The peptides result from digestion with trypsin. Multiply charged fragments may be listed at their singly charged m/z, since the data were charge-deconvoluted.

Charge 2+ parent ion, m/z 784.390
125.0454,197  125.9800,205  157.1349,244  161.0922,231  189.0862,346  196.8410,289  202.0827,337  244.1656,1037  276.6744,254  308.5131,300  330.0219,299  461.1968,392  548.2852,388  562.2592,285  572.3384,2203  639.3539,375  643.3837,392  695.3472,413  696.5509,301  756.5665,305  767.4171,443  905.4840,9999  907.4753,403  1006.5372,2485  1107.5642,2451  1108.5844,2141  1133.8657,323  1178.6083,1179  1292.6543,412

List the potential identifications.
1) TSSNATTPLFAGTGSR 99%

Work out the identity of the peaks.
{"161.0922": "a2", "189.0862": "b2", "202.0827": "internal SN", "461.1968": "b5", "548.2852": "y6", "695.3472": "y7", "905.4840": "y9", "1006.5372": "y10", "1107.5642": "y11", "1178.6083": "y12", "1292.6543": "y13"}

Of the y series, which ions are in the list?
y6, y7, y9, y10, y11, y12 and y13.

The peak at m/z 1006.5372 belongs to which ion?
The ion y10 gives the peak at m/z 1006.5372; it corresponds to the last 10 residues (TPLFAGTGSR), charge 1+.

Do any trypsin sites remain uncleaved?
Count: 0.

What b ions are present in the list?
b2 and b5.